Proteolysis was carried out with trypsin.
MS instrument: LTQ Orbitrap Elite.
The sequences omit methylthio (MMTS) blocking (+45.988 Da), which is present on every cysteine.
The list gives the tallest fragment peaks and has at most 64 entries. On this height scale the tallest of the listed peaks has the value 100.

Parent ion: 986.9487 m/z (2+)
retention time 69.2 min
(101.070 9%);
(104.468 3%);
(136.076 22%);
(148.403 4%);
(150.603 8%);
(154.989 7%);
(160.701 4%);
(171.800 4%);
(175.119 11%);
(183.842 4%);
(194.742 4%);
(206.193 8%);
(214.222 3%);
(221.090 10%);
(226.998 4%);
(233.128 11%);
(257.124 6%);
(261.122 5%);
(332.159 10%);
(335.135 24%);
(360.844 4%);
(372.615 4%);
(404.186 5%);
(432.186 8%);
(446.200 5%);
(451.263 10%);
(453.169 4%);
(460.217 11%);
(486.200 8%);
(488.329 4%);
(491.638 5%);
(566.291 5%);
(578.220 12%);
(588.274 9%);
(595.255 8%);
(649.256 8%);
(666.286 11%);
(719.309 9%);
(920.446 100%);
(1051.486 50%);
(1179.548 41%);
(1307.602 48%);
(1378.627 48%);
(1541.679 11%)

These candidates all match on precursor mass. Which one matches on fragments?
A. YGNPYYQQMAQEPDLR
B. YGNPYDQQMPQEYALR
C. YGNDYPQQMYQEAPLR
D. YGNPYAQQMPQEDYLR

YGNPYAQQMPQEDYLR, listed as D. b and y ions matched: 7 for A, 7 for B, 3 for C and 14 for D.

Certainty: near certain
Peak annotations:
- 920.446: y7
- 1051.486: y8
- 1378.627: y11
- 1307.602: y10
- 1179.548: y9
- 335.135: b3
- 136.076: Y immonium
- 578.220: b5-NH3
- 233.128: int PY-CO
- 460.217: int PYAQ
- 1541.679: y12
- 175.119: y1
- 666.286: b6
- 332.159: int PYA
- 451.263: y3
- 221.090: b2
- 588.274: int PYAQQ
- 101.070: Q immonium
- 432.186: b4
- 649.256: b6-NH3
- 595.255: b5
- 486.200: int MPQE
- 257.124: int QQ
- 261.122: int PY
- 446.200: int NPYA
- 566.291: y4